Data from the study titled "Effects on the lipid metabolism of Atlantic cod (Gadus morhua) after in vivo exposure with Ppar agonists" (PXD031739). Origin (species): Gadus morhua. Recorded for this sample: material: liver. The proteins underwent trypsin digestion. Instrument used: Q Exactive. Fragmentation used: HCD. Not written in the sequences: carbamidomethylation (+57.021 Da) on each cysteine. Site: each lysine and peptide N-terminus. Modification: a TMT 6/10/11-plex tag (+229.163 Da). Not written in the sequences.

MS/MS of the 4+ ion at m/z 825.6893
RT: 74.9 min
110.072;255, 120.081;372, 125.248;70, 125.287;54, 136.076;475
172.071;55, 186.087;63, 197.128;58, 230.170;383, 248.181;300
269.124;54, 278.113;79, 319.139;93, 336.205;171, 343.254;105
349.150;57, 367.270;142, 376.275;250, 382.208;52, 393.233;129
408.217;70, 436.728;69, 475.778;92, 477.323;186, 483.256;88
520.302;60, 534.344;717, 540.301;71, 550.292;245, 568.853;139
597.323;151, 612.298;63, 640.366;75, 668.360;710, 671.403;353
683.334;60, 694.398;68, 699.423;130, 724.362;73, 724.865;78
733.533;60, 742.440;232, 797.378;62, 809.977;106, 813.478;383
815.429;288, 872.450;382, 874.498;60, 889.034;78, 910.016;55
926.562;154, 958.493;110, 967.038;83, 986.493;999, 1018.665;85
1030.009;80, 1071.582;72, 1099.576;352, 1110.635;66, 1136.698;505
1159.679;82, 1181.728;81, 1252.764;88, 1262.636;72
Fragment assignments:
- 376.275: y1
- 477.323: y2
- 534.344: y3
- 671.403: y4
- 336.205: y4^2
- 742.440: y5
- 813.478: y6
- 926.562: y7
- 1136.698: y9
- 568.853: y9^2
- 393.233: b1
- 540.301: b2
- 597.323: b3
- 1099.576: y18-NH3^2
- 172.071: internal GN
- 186.087: internal NA
- 278.113: internal YN
- 319.139: internal FGN
- 349.150: internal YNA
- 110.072: immonium H
- 120.081: immonium F
- 136.076: immonium Y
- 230.170: whole tag
Leading candidate: YFGGFGNLYNAETILCNPLIAAHGTK
Reliability: fairly confident, 90%
Modifications: only the fixed ones; Formula: C146[13C]8H233N35[15N]2O41S; Matched intensity: 50%; Bond coverage: 11 of 25; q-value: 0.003; Precursor neutral mass: 3298.728 Da; Residues whose order the peaks leave open: G4-N17, P18-L19